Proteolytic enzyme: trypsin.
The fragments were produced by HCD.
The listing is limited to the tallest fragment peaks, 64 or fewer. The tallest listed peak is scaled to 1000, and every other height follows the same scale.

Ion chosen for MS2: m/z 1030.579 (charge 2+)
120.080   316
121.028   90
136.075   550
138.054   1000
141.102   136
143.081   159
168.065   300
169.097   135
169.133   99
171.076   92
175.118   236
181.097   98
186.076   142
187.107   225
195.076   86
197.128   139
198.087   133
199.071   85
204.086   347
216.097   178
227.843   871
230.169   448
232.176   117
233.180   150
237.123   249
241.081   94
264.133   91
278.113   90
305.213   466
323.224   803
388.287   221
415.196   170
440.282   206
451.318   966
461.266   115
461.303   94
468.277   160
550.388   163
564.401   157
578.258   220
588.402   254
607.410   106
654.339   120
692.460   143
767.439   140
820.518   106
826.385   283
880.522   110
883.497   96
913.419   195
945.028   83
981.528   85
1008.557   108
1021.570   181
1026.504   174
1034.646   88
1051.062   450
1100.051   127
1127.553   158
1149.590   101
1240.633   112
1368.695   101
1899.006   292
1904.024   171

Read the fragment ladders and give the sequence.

Taking the precursor at m/z 1030.579 with its charge of 2+, we get a neutral mass of 2059.143 Da.

y series, read from the C-terminus, starting from water plus a proton (19.018):
y1 451.318: +432.300 = K(+304.21)
y2 564.401: +113.083 = L/I
y3 692.460: +128.059 = Q
y4 820.518: +128.058 = Q
y6 1034.646: +214.128 = perhaps L/I + T (order unknown)
From the last y ion up to MH+: 1025.50 = a gap that this step does not resolve

b ladder from the N-terminus, baseline proton = 1.007:
b1 468.277: +467.270 = Y with the terminal +304.21
b ion 654.339: +186.062 = perhaps W, or A + D, or E + G (order unknown)
b ion 826.385: +172.046 = perhaps D + G (order unknown)
b ion 913.419: +87.034 = S
b ion 1026.504: +113.085 = L/I
b ion 1127.553: +101.049 = T
b ion 1240.633: +113.080 = L/I
b ion 1368.695: +128.062 = Q
Remaining mass between the last b ion and MH+ - H2O: 673.45 = a gap that this step does not resolve

Putting the steps together: (tmtpro)-Y<gap 186.062><gap 172.046>SLTLQQLK(tmtpro). This is not a full sequence. Each L may be isoleucine.

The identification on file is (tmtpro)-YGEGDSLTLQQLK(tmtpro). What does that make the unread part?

GE accounts for the 186.062 gap (calc. 186.064).
GD accounts for the 172.046 gap (calc. 172.048).
Peptide mass: 2059.145 Da (calculated).

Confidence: 99%
Fragment annotation: [(451.318, "y_1"), (564.401, "y_2"), (692.460, "y_3"), (820.518, "y_4"), (1034.646, "y_6"), (468.277, "b_1"), (654.339, "b_3"), (826.385, "b_5"), (913.419, "b_6"), (1026.504, "b_7"), (1127.553, "b_8"), (1240.633, "b_9"), (1368.695, "b_10"), (440.282, "a_1"), (1021.570, "prec-H2O++"), (136.075, "immonium Y"), (305.213, "cleaved tag")]